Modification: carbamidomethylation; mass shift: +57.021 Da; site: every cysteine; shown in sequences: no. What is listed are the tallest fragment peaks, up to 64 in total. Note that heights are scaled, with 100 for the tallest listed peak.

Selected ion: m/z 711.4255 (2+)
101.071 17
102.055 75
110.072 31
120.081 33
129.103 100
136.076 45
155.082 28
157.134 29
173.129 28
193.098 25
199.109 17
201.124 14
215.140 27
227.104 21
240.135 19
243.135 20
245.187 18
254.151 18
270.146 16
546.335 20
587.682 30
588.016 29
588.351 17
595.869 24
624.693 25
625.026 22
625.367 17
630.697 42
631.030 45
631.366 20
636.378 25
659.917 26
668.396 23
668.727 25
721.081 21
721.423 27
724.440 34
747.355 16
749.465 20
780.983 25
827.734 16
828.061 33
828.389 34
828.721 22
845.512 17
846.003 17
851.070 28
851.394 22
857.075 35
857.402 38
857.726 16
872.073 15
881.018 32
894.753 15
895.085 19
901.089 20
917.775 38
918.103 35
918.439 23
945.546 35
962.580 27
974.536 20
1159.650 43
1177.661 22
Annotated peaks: 245.19 [y2 +IL], 155.08 [b2 +GP], 254.15 [b3 +V], 636.38 [b7], 749.47 [b8 +I], 962.58 [b11 +GGV], 1177.66 [b14 +AGS], 1159.65 [b14-18]
Peptide call: GPVPTAIIGGVAGSIL
Probability correct: 90%
Mods: none; Protein match: Nectin-1 (NECTIN1, Q15223); Residues: 350-365; Protein's organism: Homo sapiens; Observed mass: 1420.836 Da

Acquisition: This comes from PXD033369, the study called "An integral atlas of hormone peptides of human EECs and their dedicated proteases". The sample was sourced from Homo sapiens. Sample conditions: genotype: wild type. A protease was not used on the sample before the peptides were measured. Spectra were acquired on Orbitrap Exploris 480.